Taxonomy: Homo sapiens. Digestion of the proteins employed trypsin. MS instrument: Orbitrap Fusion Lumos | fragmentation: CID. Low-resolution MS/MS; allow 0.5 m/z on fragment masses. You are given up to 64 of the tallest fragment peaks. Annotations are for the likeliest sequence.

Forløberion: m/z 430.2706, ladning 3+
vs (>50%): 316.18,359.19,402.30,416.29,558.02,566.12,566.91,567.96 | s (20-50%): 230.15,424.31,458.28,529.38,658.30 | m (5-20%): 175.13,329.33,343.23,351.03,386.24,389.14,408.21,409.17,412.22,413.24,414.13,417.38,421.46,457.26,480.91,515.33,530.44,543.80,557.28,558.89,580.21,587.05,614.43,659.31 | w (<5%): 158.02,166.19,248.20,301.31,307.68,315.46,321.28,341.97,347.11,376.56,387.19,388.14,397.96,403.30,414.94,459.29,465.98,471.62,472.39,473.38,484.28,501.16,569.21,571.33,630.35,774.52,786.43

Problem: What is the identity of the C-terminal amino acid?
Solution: Arginine (R).

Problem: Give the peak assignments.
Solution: 175.13 is y1, 316.18 is y3 2+, 416.29 is y5 2+, 480.91 is y6 2+, 329.33 is b1, 458.28 is b2, 529.38 is b3, 658.30 is b4, 558.02 is b6 2+, 515.33 is y2-NH3, 301.31 is a1, 424.31 is prec-H2O 3+, 459.29 is b2 M+1, 659.31 is b4 M+1

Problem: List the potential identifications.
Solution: (+229.16)-VEAEVK(+229.16)R, probability 95%